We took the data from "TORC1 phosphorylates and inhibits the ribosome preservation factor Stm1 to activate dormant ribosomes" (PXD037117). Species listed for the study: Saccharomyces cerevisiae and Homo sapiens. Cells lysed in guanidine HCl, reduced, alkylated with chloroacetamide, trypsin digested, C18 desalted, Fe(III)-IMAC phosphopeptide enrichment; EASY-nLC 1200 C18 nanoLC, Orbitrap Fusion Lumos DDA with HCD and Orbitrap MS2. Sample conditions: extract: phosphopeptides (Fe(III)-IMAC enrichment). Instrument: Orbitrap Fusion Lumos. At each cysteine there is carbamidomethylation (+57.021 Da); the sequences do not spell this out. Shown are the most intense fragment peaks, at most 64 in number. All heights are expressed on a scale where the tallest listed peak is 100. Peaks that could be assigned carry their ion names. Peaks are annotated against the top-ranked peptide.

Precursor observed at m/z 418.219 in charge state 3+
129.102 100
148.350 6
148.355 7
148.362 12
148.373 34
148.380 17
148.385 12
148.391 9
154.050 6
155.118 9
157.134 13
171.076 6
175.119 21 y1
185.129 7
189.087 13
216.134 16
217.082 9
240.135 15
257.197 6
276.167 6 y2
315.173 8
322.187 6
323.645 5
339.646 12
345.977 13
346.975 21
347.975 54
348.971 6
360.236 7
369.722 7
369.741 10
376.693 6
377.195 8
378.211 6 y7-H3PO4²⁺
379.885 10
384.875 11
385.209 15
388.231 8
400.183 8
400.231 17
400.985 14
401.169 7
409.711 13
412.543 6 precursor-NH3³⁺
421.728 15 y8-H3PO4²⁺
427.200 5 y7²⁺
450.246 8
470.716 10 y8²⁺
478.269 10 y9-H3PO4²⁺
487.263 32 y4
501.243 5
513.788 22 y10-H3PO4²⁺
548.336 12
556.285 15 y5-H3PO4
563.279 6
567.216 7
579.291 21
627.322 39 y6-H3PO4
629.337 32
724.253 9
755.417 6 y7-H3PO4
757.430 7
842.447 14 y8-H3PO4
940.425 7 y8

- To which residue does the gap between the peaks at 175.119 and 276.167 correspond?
  The peaks are 101.048 apart, matching threonine (T) with residue mass 101.048.

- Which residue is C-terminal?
  R, arginine.

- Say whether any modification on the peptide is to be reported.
  Yes. Mods: phosphorylation on S7.

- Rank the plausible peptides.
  {"KALSKAS[Phospho]PNTR": "99%"}

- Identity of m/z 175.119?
  You are looking at y1 at m/z 175.119, which corresponds to the last residue (R), charge 1+.

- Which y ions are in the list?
  y1, y2, y4, y7 and y8.